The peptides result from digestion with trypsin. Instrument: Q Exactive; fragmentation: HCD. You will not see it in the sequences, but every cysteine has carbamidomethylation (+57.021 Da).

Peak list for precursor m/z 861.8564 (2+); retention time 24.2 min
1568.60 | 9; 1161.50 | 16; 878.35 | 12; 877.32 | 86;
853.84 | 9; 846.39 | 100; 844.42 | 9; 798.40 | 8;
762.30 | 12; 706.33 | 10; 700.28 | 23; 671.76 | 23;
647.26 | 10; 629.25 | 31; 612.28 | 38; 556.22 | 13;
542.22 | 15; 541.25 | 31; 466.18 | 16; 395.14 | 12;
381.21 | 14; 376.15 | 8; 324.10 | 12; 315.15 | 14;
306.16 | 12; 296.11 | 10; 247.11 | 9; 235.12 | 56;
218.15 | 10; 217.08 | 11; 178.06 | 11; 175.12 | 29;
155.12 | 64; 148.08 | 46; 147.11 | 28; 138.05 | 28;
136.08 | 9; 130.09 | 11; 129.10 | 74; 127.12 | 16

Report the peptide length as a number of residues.
It has 14 residues.

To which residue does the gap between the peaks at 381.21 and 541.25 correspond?
Taking the difference yields 160.04, in agreement with cysteine (C) with carbamidomethylation, residue mass 160.03.

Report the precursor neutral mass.
1721.698 Da [(m/z − 1.00728) × 2].

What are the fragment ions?
147.11,y1
218.15,y2
381.21,y3
541.25,y4
612.28,y5
846.39,y7
1568.60,y13
155.12,b1
315.15,b2
647.26,b5
762.30,b6
877.32,b7
556.22,b9 2+
671.76,b11 2+
129.10,y1-H2O
130.09,y1-NH3
629.25,b5-H2O
127.12,a1
217.08,TD internal
235.12,PH internal
296.11,CY-CO internal
306.16,PHA internal
324.10,CY internal
395.14,ACY internal
466.18,PHAC internal
700.28,PHACYA internal
136.08,imm Y

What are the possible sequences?
1. (+26.02)-KCCATDDPHACYAK, very likely

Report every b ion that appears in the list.
b1, b2, b5, b6, b7, b9 and b11.

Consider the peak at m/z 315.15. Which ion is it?
The ion b2 accounts for m/z 315.15: the first 2 residues (KC), charge 1+.